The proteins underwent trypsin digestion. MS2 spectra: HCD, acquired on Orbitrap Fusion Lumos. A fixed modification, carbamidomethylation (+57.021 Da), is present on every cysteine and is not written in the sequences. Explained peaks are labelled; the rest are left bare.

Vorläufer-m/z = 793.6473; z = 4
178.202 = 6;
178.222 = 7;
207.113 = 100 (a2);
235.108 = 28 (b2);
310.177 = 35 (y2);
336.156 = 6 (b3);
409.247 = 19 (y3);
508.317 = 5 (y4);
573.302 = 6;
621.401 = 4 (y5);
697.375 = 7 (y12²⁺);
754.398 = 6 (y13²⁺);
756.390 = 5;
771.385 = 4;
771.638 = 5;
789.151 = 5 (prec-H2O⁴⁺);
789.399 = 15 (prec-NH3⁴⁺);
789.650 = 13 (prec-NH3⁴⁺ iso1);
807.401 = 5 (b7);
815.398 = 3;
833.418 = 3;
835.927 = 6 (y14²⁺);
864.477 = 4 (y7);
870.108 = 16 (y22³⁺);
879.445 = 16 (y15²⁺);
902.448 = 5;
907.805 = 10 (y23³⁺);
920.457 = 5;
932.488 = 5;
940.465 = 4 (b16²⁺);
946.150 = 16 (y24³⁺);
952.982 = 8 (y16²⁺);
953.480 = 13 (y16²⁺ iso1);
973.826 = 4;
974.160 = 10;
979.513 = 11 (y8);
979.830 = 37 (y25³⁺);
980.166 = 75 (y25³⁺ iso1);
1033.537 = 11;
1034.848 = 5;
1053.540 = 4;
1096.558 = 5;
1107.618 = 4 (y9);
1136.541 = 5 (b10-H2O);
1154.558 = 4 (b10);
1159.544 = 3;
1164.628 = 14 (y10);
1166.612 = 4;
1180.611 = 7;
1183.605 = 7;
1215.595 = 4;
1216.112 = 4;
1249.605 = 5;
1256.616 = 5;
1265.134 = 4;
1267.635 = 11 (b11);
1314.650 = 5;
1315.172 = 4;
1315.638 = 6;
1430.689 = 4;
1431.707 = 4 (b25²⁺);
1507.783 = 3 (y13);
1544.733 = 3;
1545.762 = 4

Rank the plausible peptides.
  AYTDLSRPYSLFSYNTQGKDNELVVYK - 99%

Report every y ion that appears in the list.
y2, y3, y4, y5, y7, y8, y9, y10, y12, y13, y14, y15, y16, y22, y23, y24 and y25.